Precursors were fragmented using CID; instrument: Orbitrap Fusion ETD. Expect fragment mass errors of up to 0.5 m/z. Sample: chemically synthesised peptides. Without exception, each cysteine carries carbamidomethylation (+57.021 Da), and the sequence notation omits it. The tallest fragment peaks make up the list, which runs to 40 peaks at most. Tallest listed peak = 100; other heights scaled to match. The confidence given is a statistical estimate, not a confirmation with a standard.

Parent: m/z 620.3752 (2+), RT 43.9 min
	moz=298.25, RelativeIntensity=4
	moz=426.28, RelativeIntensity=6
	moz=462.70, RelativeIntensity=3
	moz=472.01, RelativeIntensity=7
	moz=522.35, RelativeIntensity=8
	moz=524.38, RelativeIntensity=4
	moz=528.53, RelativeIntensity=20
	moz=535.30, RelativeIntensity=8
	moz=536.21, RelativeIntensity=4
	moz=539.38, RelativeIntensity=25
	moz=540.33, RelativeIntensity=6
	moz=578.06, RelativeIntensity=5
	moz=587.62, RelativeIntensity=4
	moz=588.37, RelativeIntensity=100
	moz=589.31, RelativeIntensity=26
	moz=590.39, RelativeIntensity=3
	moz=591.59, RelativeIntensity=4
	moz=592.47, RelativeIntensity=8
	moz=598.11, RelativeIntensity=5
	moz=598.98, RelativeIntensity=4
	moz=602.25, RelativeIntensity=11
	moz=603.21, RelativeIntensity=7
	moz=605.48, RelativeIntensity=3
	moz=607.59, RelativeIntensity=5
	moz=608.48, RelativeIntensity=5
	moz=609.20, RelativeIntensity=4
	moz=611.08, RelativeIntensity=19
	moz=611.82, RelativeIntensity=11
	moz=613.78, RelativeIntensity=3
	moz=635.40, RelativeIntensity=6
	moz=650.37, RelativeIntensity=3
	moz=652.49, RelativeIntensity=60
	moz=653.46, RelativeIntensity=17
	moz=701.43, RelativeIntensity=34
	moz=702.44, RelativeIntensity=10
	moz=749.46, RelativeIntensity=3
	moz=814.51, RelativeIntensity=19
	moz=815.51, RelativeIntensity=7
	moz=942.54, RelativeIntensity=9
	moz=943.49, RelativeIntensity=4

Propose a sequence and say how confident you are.
ALLQLIPASGTR, probability 99%

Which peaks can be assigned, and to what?
298.25 b3, 426.28 b4, 522.35 b5-NH3, 528.53 y10^2+, 539.38 b5, 540.33 b5 iso1, 588.37 y6, 589.31 y6 iso1, 635.40 b6-NH3, 652.49 b6, 653.46 b6 iso1, 701.43 y7, 702.44 y7 iso1, 749.46 b7, 814.51 y8, 815.51 y8 iso1, 942.54 y9, 943.49 y9 iso1

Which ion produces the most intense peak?
The signal at m/z 588.37 is annotated y6: the last 6 residues (PASGTR), charge 1+.

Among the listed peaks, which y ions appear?
y6, y7, y8, y9 and y10.